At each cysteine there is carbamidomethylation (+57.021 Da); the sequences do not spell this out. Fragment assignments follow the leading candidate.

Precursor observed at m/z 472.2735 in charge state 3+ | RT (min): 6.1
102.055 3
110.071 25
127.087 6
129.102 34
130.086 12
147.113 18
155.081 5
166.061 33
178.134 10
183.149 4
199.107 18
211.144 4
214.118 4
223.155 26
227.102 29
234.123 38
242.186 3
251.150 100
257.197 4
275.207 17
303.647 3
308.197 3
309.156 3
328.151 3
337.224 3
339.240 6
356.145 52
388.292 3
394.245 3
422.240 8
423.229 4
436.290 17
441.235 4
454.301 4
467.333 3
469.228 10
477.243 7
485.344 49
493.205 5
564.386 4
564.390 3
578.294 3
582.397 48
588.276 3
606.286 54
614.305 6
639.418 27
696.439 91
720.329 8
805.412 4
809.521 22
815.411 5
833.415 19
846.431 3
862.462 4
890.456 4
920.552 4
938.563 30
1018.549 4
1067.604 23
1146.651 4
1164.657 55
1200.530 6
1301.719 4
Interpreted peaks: 102.055: Imm-E, 110.071: Imm-H, 127.087: int GP-CO, 129.102: y1-H2O, 130.086: y1-NH3, 147.113: y1, 155.081: int GP, 183.149: int PL-CO, 199.107: int PE-CO, 211.144: int PL, 223.155: a2, 227.102: int PE, 242.186: int LK, 251.150: b2, 257.197: y2-H2O, 275.207: y2, 303.647: b5++, 308.197: int PPL, 309.156: int GGPP, 339.240: int PLK, 356.145: int PEE, 388.292: y3, 436.290: int PPLK, 467.333: y4-H2O, 469.228: int PEEL, 477.243: b4, 485.344: y4, 493.205: int HPEE, 578.294: a5, 582.397: y5, 588.276: b5-H2O, 606.286: b5, 639.418: y6, 696.439: y7, 809.521: y8, 815.411: b8-H2O, 833.415: b8, 920.552: y9-H2O, 938.563: y9, 1067.604: y10, 1146.651: y11-H2O, 1164.657: y11, 1301.719: y12
Leading candidate: LHPEELGGPPLKK [0.99]
Modifications: none | Chemical formula: C65H107N17O18 | Theoretical neutral mass: 1413.7980 Da | Matched intensity: 84% | Cleavages seen: 12 of 12 | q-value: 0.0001 | Stretches of unproven order: none

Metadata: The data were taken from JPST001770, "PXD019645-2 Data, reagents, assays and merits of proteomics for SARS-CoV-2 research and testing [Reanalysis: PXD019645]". The enzyme used for digestion was trypsin. The measurements were made on Orbitrap Fusion Lumos.